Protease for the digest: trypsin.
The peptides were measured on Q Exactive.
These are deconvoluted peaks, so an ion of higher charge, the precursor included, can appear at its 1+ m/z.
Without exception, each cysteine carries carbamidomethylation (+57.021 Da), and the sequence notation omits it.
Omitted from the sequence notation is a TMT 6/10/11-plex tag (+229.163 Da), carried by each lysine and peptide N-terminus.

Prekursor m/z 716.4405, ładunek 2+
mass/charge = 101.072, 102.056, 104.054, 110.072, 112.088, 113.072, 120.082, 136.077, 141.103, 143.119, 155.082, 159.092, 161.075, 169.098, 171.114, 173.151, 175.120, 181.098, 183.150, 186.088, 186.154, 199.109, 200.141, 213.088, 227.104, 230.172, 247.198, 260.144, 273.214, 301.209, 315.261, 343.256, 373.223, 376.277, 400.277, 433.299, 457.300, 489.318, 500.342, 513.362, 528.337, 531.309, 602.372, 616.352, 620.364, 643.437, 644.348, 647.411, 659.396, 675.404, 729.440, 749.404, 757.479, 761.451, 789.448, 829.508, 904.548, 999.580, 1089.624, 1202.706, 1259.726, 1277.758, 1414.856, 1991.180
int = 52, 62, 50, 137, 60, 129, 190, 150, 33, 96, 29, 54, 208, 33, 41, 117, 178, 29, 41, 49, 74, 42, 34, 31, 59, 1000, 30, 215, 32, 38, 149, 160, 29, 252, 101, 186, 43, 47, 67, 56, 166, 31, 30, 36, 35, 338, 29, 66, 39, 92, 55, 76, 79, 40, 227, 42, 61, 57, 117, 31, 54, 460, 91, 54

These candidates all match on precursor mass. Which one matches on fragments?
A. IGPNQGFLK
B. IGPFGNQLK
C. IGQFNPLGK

IGQFNPLGK, option C. Matched fragment ions of the b and y series: 4 for A, 4 for B and 12 for C.

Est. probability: 99%
Ion assignments: 230.172 [intact tag]; 643.437 [y4+]; 376.277 [y1+]; 789.448 [b5+]; 120.082 [F immonium]; 433.299 [y2+]; 528.337 [b3+]; 343.256 [b1+]; 315.261 [a1+]; 1089.624 [y8+]; 400.277 [b2+]; 675.404 [b4+]; 757.479 [y5+]; 500.342 [a3+]; 647.411 [a4+]; 904.548 [y6+]; 999.580 [b7+]; 101.072 [Q immonium]; 761.451 [a5+]